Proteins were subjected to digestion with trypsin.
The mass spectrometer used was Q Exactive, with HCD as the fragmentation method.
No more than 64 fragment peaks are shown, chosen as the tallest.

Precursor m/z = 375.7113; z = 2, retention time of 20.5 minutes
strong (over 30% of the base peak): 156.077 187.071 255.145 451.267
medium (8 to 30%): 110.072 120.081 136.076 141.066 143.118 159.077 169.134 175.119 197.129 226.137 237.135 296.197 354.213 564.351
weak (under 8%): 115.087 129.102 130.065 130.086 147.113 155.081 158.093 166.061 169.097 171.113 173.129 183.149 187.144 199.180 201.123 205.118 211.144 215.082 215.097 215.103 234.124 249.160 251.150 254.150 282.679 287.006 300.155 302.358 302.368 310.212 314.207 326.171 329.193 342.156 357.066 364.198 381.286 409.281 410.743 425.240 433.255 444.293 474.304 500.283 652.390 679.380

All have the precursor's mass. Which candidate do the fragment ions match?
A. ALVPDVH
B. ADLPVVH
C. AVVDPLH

Candidate B, ADLPVVH. The number of matched b and y ions is 3 for A, 10 for B and 3 for C.

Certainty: 99%
Annotated peaks: 110.072 -> imm H | 156.077 -> y1 | 159.077 -> a2 | 169.134 -> internal-PV-28 | 183.149 -> internal-LP-28 | 187.071 -> b2 | 197.129 -> internal-PV | 211.144 -> internal-LP | 226.137 -> y4^2+ | 237.135 -> y2-18 | 255.145 -> y2 | 282.679 -> y5^2+ | 296.197 -> internal-PVV | 300.155 -> b3 | 310.212 -> internal-LPV | 326.171 -> internal-DLP | 354.213 -> y3 | 409.281 -> internal-LPVV | 425.240 -> internal-DLPV | 433.255 -> y4-18 | 451.267 -> y4 | 564.351 -> y5 | 679.380 -> y6